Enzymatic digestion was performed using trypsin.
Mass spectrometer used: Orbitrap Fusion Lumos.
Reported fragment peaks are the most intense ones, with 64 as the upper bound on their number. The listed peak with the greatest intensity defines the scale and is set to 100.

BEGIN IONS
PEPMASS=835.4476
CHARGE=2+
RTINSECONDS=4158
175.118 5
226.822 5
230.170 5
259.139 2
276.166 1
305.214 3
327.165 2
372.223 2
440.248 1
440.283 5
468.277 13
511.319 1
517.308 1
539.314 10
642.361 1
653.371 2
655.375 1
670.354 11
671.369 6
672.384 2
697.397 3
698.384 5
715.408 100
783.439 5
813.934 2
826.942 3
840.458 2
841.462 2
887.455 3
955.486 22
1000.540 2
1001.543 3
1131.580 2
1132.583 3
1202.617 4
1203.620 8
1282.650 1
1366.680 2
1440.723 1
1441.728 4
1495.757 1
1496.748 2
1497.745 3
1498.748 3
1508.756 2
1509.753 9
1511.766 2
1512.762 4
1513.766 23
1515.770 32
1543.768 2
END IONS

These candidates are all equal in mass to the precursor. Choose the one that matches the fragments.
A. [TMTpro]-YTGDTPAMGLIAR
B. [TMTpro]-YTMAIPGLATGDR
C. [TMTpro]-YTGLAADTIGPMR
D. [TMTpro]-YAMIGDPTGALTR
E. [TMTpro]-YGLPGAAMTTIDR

D
The b and y ions that match come to 4 for A, 4 for B, 4 for C, 14 for D and 4 for E.

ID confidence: 99%
Peak annotations: 715.408 -> y7, 955.486 -> b6, 468.277 -> b1, 670.354 -> b3, 539.314 -> b2, 698.384 -> y7-17, 440.283 -> a1, 175.118 -> y1, 783.439 -> b4, 1202.617 -> y12, 305.214 -> cleaved tag, 887.455 -> y9, 697.397 -> y7-18, 327.165 -> internal PTGA, 1000.540 -> y10, 259.139 -> y2-17, 1131.580 -> y11, 372.223 -> y3-17, 841.462 -> b5 M+1, 840.458 -> b5, 517.308 -> y5, 642.361 -> a3, 511.319 -> a2, 276.166 -> y2, 440.248 -> internal PTGAL